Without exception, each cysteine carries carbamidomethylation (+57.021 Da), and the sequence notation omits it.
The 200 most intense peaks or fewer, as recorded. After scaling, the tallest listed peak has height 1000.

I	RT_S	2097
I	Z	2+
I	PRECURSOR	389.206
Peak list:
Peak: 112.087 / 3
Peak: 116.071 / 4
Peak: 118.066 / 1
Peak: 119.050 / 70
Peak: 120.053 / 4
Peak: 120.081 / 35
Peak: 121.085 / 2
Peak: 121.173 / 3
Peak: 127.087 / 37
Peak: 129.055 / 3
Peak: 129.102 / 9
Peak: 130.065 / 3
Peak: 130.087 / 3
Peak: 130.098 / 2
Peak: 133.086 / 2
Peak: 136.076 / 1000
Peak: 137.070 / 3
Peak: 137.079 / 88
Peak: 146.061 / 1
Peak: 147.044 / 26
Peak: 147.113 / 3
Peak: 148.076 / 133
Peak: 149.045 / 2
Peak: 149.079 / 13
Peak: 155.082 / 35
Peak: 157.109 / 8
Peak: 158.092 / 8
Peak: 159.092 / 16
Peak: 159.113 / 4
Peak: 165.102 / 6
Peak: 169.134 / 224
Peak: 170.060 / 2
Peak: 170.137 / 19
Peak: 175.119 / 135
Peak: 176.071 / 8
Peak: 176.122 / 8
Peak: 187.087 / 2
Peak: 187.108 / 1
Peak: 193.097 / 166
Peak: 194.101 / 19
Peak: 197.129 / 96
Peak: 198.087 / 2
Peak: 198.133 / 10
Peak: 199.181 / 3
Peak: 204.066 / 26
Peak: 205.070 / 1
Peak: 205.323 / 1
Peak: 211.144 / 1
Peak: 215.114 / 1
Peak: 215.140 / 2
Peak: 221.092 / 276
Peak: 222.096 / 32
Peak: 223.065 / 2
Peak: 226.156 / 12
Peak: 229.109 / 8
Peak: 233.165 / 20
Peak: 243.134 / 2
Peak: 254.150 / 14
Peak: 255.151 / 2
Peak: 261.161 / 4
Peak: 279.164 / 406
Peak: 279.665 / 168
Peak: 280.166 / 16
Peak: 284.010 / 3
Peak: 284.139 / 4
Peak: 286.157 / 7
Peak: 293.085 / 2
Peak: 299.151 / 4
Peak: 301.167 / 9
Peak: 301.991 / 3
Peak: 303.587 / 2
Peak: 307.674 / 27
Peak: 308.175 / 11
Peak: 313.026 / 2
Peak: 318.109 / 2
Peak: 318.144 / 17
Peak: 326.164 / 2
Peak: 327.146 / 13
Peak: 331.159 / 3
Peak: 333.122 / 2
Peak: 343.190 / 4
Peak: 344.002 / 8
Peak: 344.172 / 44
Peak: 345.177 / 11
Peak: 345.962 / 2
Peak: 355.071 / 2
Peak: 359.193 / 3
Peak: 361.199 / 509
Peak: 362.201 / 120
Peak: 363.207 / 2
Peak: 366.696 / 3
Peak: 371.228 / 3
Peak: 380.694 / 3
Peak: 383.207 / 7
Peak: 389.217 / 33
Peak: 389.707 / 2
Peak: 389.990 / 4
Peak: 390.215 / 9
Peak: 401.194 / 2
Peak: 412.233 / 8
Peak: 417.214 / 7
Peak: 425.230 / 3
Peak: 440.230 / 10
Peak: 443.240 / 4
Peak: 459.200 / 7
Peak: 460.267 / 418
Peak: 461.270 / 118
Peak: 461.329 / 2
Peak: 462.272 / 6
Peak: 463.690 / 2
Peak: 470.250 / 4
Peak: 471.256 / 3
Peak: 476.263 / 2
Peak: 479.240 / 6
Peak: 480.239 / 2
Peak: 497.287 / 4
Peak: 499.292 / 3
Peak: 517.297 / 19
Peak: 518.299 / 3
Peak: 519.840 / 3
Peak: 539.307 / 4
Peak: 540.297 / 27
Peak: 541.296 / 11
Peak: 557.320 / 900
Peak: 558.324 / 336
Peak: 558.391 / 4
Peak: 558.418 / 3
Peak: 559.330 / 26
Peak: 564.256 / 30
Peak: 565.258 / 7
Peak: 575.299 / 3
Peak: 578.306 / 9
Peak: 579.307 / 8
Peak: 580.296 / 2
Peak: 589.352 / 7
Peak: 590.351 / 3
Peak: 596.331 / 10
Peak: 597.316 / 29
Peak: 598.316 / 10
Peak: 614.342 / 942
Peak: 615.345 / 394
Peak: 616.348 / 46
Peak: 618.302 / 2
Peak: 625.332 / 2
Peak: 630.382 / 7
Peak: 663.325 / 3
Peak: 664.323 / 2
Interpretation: YGPVWR, 98%
Formula: C38H52N10O8
Calculated monoisotopic mass: 776.3970 Da
Bond coverage: 5 of 5
Taxon: Homo sapiens
Measured neutral mass: 776.397 Da
Order not shown by the fragments: none
Explained peaks: {"112.087": "imm. R-NH3", "127.087": "GP-CO internal", "136.076": "imm. Y", "137.079": "imm. Y 13C", "155.082": "GP internal", "157.109": "y1-H2O", "158.092": "y1-NH3", "159.092": "imm. W", "169.134": "PV-CO internal", "170.137": "PV-CO internal 13C", "175.119": "y1", "176.122": "y1 13C", "193.097": "a2", "194.101": "a2 13C", "197.129": "PV internal", "198.133": "PV internal 13C", "221.092": "b2", "222.096": "b2 13C", "254.150": "GPV internal", "255.151": "GPV internal 13C", "279.164": "y4^2+", "279.665": "y4^2+ 13C", "280.166": "y4^2+ 13C2", "286.157": "VW internal", "307.674": "y5^2+", "308.175": "y5^2+ 13C", "318.144": "b3", "343.190": "y2-H2O", "344.172": "y2-NH3", "345.177": "y2-NH3 13C", "361.199": "y2", "362.201": "y2 13C", "363.207": "y2 13C2", "380.694": "prec-NH3^2+", "383.207": "PVW internal", "389.217": "a4", "417.214": "b4", "440.230": "GPVW internal", "443.240": "y3-NH3", "460.267": "y3", "461.270": "y3 13C", "462.272": "y3 13C2", "539.307": "y4-H2O", "540.297": "y4-NH3", "541.296": "y4-NH3 13C", "557.320": "y4", "558.324": "y4 13C", "559.330": "y4 13C2", "597.316": "y5-NH3", "598.316": "y5-NH3 13C", "614.342": "y5", "615.345": "y5 13C", "616.348": "y5 13C2"}

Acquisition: Organism of origin: Homo sapiens. Fragmented using HCD.